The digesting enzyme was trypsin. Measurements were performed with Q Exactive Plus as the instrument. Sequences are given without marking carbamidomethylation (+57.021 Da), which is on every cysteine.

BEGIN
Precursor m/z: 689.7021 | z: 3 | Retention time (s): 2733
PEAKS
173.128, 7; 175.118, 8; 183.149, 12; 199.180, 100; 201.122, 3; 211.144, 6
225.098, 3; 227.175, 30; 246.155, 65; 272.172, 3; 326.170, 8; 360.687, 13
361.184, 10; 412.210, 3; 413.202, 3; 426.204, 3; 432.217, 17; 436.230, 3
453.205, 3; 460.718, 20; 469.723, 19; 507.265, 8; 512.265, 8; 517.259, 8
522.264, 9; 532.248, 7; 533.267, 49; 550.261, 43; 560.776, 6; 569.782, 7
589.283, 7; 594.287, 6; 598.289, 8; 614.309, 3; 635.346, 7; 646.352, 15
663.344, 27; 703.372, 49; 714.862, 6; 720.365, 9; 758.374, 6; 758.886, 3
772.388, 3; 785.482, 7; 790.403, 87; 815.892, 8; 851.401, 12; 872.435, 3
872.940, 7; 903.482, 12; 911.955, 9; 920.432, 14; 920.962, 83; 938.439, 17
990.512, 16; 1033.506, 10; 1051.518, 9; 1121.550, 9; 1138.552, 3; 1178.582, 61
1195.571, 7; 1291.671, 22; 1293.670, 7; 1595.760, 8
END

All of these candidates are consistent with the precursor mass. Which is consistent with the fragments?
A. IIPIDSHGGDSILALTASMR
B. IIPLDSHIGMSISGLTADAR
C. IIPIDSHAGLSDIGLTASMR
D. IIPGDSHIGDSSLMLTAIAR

IIPLDSHIGMSISGLTADAR, labeled B. b and y ions matched to peaks: 8 for A, 19 for B, 8 for C and 7 for D.

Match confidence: 99%
Marked peaks: 173.128 = internal SI-CO | 175.118 = y1 | 183.149 = internal IP-CO | 199.180 = a2 | 201.122 = internal SI | 211.144 = internal IP | 225.098 = internal SH | 227.175 = b2 | 246.155 = y2 | 326.170 = internal PLD | 361.184 = y3 | 413.202 = internal PLDS | 432.217 = y4 | 453.205 = internal LDSH | 533.267 = y5 | 550.261 = internal PLDSH | 614.309 = y18+++ | 646.352 = y6 | 663.344 = internal PLDSHI | 703.372 = y7 | 714.862 = y14++ | 758.374 = y15++ | 772.388 = y8-H2O | 790.403 = y8 | 815.892 = y16++ | 872.435 = y17++ | 903.482 = y9 | 911.955 = y18-H2O++ | 920.962 = y18++ | 990.512 = y10 | 1121.550 = y11 | 1178.582 = y12 | 1291.671 = y13